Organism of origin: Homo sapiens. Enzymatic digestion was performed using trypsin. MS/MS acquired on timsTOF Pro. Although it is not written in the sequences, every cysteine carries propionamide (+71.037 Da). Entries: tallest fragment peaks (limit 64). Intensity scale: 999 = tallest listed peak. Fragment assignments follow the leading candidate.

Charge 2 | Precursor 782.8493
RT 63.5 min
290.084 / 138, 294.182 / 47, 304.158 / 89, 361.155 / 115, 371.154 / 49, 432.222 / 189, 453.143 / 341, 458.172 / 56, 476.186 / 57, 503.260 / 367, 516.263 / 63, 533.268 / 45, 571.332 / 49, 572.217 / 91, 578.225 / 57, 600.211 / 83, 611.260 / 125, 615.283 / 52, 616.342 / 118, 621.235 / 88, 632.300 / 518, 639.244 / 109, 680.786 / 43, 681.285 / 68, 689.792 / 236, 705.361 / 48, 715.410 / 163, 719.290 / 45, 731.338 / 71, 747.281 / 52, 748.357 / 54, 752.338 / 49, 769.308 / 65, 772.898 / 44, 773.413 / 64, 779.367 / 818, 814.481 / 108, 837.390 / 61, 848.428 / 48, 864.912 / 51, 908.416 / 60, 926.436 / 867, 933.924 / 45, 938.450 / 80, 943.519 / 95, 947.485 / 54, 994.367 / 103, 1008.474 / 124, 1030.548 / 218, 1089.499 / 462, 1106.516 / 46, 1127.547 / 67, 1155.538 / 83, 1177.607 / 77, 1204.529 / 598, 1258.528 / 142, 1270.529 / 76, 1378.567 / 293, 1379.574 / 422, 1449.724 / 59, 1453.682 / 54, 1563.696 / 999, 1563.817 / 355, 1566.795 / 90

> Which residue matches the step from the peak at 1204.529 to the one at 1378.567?
The gap equals 174.038 and corresponds to cysteine (C) with propionamide, which has a residue mass of 174.046.

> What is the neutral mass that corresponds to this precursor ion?
Evaluating 2 × (m/z − 1.00728) gives 1563.684 Da.

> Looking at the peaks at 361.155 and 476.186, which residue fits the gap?
The separation is 115.031, consistent with aspartate (D) at residue mass 115.027.

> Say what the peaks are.
* 304.158 = y2 +ER
* 432.222 = y3 +Q
* 503.260 = y4 +A
* 632.300 = y5 +E
* 779.367 = y6 +F
* 926.436 = y7 +F
* 1089.499 = y8 +Y
* 1204.529 = y9 +D
* 1378.567 = y10 +C
* 689.792 = y10^2
* 361.155 = b3 +SVC
* 476.186 = b4 +D
* 639.244 = b5 +Y
* 680.786 = y10-H2O^2
* 458.172 = b4-H2O
* 621.235 = b5-H2O
* 453.143 = int. CDY
* 600.211 = int. CDYF
* 681.285 = y10-H2O^2 isotope
* 1379.574 = y10 isotope

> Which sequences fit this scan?
1. SVCDYFFEAQER (99%)

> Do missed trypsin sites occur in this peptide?
No missed sites.

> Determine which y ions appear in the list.
y2, y3, y4, y5, y6, y7, y8, y9 and y10.

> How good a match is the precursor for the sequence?
Using the theoretical m/z of 782.8405, one obtains an error of +11.3 ppm.